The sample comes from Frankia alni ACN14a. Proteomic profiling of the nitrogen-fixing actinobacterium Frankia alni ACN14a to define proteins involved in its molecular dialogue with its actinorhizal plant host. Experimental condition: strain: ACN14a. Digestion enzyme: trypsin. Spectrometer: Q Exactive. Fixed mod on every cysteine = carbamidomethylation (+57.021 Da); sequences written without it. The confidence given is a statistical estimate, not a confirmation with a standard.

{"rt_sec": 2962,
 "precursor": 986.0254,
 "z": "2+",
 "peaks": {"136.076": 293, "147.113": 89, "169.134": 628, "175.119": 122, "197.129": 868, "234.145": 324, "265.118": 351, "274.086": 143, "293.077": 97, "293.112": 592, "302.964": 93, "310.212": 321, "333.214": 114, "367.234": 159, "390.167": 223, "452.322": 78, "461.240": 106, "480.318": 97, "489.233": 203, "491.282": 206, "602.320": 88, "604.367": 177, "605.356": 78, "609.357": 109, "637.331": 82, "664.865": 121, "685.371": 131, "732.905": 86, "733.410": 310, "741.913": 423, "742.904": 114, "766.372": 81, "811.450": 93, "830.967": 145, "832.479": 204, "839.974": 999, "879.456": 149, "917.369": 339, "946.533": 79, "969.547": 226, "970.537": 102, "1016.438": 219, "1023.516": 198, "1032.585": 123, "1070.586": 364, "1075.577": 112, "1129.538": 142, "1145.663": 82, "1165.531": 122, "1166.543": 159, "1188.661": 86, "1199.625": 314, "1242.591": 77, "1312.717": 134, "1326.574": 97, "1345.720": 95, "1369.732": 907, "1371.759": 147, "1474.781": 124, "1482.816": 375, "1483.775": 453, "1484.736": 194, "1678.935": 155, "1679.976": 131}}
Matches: {"YEPVIGLETHVELGTVSK": 0.99}
Modifications: none | Chemical formula: C89H143N21O29 | Monoisotopic mass: 1970.0361 Da | Precursor error: +0.1 ppm | Share of listed intensity explained: 69% | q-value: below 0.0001 | Species: Frankia alni | Residues whose order the peaks leave open: Y1-E2, G14-T15
Peak annotations:
* 839.974 = y16²⁺
* 1369.732 = y13
* 197.129 = int(PV)
* 169.134 = int(PV-CO)
* 293.112 = b2
* 741.913 = y14²⁺
* 1482.816 = y14
* 1070.586 = y10
* 265.118 = a2
* 234.145 = y2
* 310.212 = int(PVI)
* 1199.625 = y11
* 733.410 = y7
* 136.076 = imm. Y
* 969.547 = y9
* 390.167 = b3
* 491.282 = y5
* 832.479 = y8
* 489.233 = b4
* 604.367 = y6
* 367.234 = int(PVIG)
* 1678.935 = y16
* 830.967 = y16-H2O²⁺
* 1312.717 = y12
* 685.371 = y13²⁺
* 333.214 = y3
* 609.357 = int(PVIGLE)
* 461.240 = a4
* 480.318 = int(PVIGL)
* 147.113 = y1
* 602.320 = b5
* 732.905 = y14-H2O²⁺